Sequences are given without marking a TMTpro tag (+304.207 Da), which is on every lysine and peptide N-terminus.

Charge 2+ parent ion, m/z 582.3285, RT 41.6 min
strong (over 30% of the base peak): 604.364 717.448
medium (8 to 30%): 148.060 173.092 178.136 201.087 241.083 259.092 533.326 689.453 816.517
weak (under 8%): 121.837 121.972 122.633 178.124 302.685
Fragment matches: [(148.060, "y1 +E"), (533.326, "b2 +LD"), (604.364, "b3 +A"), (717.448, "b4 +L"), (816.517, "b5 +V"), (259.092, "y2-H2O"), (689.453, "a4"), (173.092, "internal-AE-CO"), (201.087, "internal-AE")]
Best candidate: LDALVAEE 99%
Molecular formula: C45[13C]7H87N9[15N]2O18
Matched intensity: 84%
Bond coverage: 5 of 7
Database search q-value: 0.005
From protein: ADP-sugar pyrophosphatase (NUDT5, Q9UKK9)
Location: 182-189
Species: Homo sapiens
Cleavage: one end was not made by the enzyme

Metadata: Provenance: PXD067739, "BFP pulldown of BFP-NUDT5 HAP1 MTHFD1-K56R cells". Organism: Homo sapiens. Sample conditions: strain: HAP1; material: cells; genotype: MTHFD1 K56R; extract: BFP pulldown. Digestion of the proteins employed trypsin. Spectra were recorded on Orbitrap Fusion Lumos using HCD fragmentation.